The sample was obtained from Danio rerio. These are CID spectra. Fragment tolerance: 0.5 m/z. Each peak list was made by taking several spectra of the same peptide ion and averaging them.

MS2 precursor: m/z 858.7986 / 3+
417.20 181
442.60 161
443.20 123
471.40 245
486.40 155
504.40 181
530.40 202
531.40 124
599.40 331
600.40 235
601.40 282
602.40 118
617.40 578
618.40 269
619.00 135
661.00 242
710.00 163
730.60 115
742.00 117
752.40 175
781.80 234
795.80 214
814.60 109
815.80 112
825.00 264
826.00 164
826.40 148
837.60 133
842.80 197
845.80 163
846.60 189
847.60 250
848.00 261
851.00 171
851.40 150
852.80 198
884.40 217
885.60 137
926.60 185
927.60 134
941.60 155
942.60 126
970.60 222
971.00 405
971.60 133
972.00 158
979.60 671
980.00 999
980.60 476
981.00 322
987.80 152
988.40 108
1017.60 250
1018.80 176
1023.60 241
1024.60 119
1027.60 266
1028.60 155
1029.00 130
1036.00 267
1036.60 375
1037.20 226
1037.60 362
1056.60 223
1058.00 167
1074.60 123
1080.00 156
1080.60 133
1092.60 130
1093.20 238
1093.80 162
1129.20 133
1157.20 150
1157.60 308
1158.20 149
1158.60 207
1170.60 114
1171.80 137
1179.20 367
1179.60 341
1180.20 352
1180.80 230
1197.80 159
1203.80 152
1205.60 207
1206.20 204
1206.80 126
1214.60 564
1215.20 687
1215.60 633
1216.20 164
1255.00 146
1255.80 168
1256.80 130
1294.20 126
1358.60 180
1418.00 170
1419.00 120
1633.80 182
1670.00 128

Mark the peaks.
y4	417.20
y5 +L	530.40
y6 +A	601.40
y7 +E	730.60
y9 +PG	884.40
y10 +G	941.60
y10(2+)	471.40
y11 +D	1056.60
y12 +T	1157.60
y13(2+) +Y	661.00
y15(2+) +QI	781.80
y16(2+) +S	825.00
y19(2+) +PVL	980.00
y20(2+) +L	1036.00
y21(2+) +L	1092.60
b5	504.40
b6 +L	617.40
b9 +PVL	926.60
b13	1418.00
b15 +TD	1633.80
b19(2+)	987.80
b23(2+)	1179.20
b24(2+) +A	1214.60
b6-H2O	599.40
y6 13C	602.40
b6 13C	618.40
y9 13C	885.60
b9 13C	927.60
b13 13C	1419.00

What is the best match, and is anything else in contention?
TAAFLLPVLSQIYTDGPGEALQAAK (confidence 99%)

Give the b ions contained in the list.
b5, b6, b9, b13, b15, b19, b23 and b24.

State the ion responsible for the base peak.
The peak at m/z 980.00 is y19(2+): the last 19 residues (PVLSQIYTDGPGEALQAAK), charge 2+.

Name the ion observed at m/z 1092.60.
The ion y21(2+) accounts for m/z 1092.60: the last 21 residues (LLPVLSQIYTDGPGEALQAAK), charge 2+.